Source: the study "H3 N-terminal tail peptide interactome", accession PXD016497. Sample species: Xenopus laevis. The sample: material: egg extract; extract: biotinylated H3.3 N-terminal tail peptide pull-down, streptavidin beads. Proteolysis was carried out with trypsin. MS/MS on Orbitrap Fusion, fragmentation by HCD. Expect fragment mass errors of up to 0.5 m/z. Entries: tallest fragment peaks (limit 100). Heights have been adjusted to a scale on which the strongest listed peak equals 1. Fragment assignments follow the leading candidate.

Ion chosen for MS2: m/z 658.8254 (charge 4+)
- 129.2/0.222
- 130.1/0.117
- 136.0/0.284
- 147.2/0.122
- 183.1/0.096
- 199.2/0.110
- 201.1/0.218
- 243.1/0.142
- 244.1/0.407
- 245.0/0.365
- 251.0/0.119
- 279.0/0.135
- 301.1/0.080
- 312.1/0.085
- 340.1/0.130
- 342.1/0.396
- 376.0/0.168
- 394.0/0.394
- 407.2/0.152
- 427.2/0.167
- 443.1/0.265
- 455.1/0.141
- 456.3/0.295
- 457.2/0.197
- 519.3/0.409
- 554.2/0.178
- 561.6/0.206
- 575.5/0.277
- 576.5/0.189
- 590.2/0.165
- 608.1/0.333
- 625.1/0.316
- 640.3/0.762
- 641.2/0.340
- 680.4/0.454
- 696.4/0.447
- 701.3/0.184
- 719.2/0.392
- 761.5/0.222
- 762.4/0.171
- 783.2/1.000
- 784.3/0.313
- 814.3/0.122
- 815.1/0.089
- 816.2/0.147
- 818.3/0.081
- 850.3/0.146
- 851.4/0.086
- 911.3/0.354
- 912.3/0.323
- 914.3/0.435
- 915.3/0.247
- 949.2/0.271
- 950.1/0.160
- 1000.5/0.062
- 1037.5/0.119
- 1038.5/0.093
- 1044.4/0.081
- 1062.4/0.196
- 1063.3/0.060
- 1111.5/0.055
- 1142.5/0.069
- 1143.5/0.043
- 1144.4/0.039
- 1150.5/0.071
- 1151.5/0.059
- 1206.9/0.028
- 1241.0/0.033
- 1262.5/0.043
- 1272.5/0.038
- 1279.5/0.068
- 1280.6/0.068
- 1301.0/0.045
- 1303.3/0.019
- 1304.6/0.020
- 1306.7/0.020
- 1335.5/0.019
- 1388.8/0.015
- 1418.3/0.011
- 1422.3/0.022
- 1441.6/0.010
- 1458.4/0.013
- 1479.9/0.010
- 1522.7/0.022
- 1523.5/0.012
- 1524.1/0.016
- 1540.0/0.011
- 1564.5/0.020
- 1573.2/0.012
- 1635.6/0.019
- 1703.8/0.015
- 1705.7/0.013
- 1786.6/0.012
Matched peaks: b10^2 (640.3), b8^2 (519.3), y7 (911.3), y7^2 (456.3), immonium Y (136.0), y1-H2O (129.2), b12^2 (761.5), y5 (701.3), y4-H2O (554.2), b5^2 (340.1), y6 (814.3), y1 (147.2), b8 (1037.5), b8 iso1 (1038.5), b13^2 (818.3), b2 (301.1), b9 (1150.5), b10 (1279.5), b10 iso1 (1280.6), b9 iso1 (1151.5), y9 (1111.5), b10-NH3 (1262.5)
Rank 1: YHQHLTEQLELELSPLEYMMK [0.99]
Error: +0.5 ppm
Bonds covered: 11 of 20
Observed mass: 2631.272 Da